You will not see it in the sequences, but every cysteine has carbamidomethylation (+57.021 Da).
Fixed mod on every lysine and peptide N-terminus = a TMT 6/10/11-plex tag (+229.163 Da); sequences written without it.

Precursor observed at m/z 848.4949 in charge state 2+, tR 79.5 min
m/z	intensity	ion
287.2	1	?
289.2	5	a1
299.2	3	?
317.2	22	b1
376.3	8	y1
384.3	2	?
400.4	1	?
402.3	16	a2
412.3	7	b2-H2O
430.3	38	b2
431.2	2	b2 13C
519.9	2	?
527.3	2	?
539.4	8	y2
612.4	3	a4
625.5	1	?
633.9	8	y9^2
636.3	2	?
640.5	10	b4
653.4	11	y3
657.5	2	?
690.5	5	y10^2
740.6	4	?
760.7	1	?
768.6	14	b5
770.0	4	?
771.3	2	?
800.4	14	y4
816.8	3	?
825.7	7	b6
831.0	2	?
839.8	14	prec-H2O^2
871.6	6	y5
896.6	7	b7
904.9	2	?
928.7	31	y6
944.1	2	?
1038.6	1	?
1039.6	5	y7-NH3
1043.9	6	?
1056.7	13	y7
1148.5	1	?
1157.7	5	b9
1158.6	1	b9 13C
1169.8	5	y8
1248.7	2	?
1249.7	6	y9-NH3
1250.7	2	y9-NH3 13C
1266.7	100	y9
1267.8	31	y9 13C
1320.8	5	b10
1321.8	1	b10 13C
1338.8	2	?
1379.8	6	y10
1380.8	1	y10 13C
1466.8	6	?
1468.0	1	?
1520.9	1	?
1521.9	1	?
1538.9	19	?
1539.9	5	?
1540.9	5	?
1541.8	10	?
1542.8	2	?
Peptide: SIPLQGAFNYK, probability 0.99
Modifications: only the fixed ones | Chemical formula: C74[13C]8H128N16[15N]2O20 | Matched intensity: 81% | Bonds covered: 10 of 10 | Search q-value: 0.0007 | Protein: Prolactin-inducible protein (PIP, P12273) | Taxon: Homo sapiens | Stretches of unproven order: none

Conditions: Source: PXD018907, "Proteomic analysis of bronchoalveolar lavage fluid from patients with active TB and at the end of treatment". organism=Homo sapiens. Recorded for this sample: material: bronchoalveolar lavage fluid supernatant; mixed groups: active TB pretreatment and end of treatment in one TMT set; extract: albumin and IgG depleted, C18 StageTip fractionated peptides; fraction: fraction 8. Digest: trypsin. Run on Orbitrap Fusion Lumos, fragmented with CID. Fragment tolerance: 0.5 m/z.